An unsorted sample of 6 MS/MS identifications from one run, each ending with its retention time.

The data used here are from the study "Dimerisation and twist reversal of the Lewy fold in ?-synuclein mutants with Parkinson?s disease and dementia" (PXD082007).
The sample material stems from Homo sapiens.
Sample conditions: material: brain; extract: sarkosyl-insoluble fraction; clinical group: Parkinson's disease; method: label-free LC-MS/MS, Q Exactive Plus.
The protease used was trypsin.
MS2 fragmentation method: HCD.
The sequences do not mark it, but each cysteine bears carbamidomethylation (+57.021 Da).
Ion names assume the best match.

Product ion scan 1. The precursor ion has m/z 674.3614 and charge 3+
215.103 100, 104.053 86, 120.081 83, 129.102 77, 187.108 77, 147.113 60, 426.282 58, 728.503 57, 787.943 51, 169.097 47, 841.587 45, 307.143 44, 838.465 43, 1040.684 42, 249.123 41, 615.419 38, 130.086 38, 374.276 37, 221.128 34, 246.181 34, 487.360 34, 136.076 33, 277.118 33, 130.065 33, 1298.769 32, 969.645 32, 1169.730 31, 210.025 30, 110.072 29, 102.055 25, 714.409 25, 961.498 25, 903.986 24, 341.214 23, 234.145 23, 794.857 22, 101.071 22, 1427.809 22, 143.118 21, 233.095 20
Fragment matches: {"215.103": "b2", "104.053": "Imm-M", "120.081": "Imm-F", "129.102": "y1-H2O", "187.108": "a2", "147.113": "y1", "728.503": "y6", "787.943": "y13^2", "841.587": "y7", "838.465": "y14^2", "1040.684": "y9", "249.123": "internal TF", "615.419": "y5", "130.086": "y1-NH3", "374.276": "y3", "221.128": "internal TF-CO", "246.181": "y2", "487.360": "y4", "277.118": "internal FE", "1298.769": "y11", "969.645": "y8", "1169.730": "y10", "102.055": "Imm-E", "714.409": "y12^2", "961.498": "y16^2", "903.986": "y15^2", "101.071": "Imm-Q", "1427.809": "y12", "233.095": "internal MT"}
Proposed sequence: VDMTFEEEAQLLQLKVK, high, 99%
RT (min): 148.4

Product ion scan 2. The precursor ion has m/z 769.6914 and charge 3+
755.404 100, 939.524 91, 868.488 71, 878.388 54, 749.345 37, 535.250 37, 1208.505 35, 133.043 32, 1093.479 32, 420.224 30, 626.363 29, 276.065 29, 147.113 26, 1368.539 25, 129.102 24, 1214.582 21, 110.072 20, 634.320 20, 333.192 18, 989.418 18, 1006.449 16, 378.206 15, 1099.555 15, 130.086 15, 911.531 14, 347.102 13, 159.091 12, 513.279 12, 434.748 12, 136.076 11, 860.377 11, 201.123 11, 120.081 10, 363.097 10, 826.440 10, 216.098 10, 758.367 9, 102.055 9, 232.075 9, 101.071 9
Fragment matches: {"755.404": "b6", "939.524": "b8", "868.488": "b7", "878.388": "y7", "749.345": "y6", "535.250": "y4", "1208.505": "y10", "133.043": "Imm-C(cam)", "1093.479": "y9", "420.224": "y3", "626.363": "b5", "276.065": "internal CD", "147.113": "y1", "1368.539": "y11", "129.102": "y1-H2O", "1214.582": "b10", "634.320": "y5", "333.192": "y2", "989.418": "y8-NH3", "1006.449": "y8", "378.206": "b6^2", "1099.555": "b9", "130.086": "y1-NH3", "911.531": "a8", "347.102": "internal ACD", "159.091": "Imm-W", "513.279": "b4", "434.748": "b7^2", "860.377": "y7-H2O", "201.123": "a2", "363.097": "internal CDS", "216.098": "internal SQ", "102.055": "Imm-E", "232.075": "internal AC", "101.071": "Imm-Q"}
Proposed sequence: DLRQIELACDSQEDVDSWK, high, 99%
RT (min): 138.0

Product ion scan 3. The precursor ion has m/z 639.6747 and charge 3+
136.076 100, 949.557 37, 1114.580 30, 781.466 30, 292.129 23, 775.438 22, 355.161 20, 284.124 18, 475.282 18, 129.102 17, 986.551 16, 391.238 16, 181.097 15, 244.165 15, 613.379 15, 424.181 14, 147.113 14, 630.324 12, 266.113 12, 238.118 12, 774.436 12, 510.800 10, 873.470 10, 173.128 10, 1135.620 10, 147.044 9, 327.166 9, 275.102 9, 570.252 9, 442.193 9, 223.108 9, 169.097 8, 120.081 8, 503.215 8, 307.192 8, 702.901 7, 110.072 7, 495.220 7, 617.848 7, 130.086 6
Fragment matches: {"949.557": "y10", "781.466": "y8", "355.161": "b4", "284.124": "b3", "475.282": "y10^2", "129.102": "y1-H2O", "391.238": "y8^2", "613.379": "y6", "424.181": "b5-H2O", "147.113": "y1", "266.113": "b3-H2O", "510.800": "y11^2", "1135.620": "y12", "327.166": "a4", "570.252": "b7", "442.193": "b5", "169.097": "internal AP", "307.192": "y6^2", "702.901": "y15^2", "495.220": "b6-H2O", "617.848": "y13^2", "130.086": "y1-NH3"}
Proposed sequence: (-17.03)-QTAASAGLVDAPAPAPAAARK, high, 99%
RT (min): 89.8

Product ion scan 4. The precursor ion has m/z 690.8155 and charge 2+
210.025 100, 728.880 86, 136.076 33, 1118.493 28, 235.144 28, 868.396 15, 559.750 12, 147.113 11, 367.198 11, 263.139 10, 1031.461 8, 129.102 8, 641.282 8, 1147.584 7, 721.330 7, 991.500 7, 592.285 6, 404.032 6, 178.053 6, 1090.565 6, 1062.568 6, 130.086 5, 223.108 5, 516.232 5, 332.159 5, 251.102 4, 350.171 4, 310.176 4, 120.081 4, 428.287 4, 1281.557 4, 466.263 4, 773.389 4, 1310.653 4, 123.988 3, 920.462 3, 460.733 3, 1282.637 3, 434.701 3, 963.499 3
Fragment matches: {"136.076": "Imm-Y", "1118.493": "y8", "235.144": "a2", "868.396": "y6", "559.750": "y8^2", "147.113": "y1", "263.139": "b2", "1031.461": "y7", "129.102": "y1-H2O", "641.282": "y9^2", "721.330": "y5", "592.285": "y4", "130.086": "y1-NH3", "223.108": "internal YS-CO", "516.232": "y7^2", "332.159": "b3-H2O", "251.102": "internal YS", "350.171": "b3", "120.081": "Imm-F", "1281.557": "y9", "434.701": "y6^2"}
Proposed sequence: VYSYFECREK, high, 99%
RT (min): 53.4

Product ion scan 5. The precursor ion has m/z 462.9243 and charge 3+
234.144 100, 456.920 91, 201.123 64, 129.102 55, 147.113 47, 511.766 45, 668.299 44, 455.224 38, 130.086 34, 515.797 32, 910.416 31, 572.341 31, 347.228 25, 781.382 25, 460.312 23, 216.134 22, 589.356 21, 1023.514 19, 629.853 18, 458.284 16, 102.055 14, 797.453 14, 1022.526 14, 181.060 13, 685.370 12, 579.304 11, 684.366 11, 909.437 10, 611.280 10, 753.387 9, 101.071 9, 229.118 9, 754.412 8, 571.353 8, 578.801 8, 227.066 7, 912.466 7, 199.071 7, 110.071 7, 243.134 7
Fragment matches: {"234.144": "y2", "456.920": "precursor-H2O^3", "201.123": "internal IS", "129.102": "y1-H2O", "147.113": "y1", "511.766": "b9-H2O^2", "668.299": "b6-NH3", "455.224": "b8-H2O^2", "130.086": "y1-NH3", "515.797": "y9^2", "572.341": "y10^2", "347.228": "y3", "781.382": "b7-NH3", "460.312": "y4", "216.134": "y2-H2O", "589.356": "y5", "1023.514": "b9-NH3", "629.853": "y11^2", "458.284": "y8^2", "102.055": "Imm-E", "1022.526": "b9-H2O", "909.437": "b8-H2O", "611.280": "b5-NH3", "101.071": "a1", "229.118": "internal DL", "227.066": "b2-NH3", "243.134": "internal LE"}
Proposed sequence: QDLDRGLELISK, high, 99%
RT (min): 107.1

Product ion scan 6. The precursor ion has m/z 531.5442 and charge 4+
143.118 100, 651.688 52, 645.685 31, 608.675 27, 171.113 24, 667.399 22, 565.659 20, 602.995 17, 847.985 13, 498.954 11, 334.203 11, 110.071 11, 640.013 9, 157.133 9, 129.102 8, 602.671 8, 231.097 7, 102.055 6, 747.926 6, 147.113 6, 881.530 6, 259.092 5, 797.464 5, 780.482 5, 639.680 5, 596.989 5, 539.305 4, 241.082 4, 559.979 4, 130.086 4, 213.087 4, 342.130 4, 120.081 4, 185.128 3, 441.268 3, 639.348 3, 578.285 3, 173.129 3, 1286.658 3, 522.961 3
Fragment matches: {"143.118": "a2", "651.688": "y16^3", "608.675": "y15^3", "171.113": "b2", "667.399": "y5", "565.659": "y14^3", "847.985": "y14^2", "498.954": "y12^3", "334.203": "y5^2", "110.071": "Imm-H", "129.102": "y1-H2O", "231.097": "internal ET", "102.055": "Imm-E", "747.926": "y12^2", "147.113": "y1", "881.530": "y7", "259.092": "internal EE", "797.464": "y13^2", "780.482": "y6", "241.082": "internal EE-H2O", "130.086": "y1-NH3", "213.087": "internal ET-H2O", "441.268": "y7^2"}
Proposed sequence: GLEETVSRELQTLHNLRK, high, 99%
RT (min): 142.8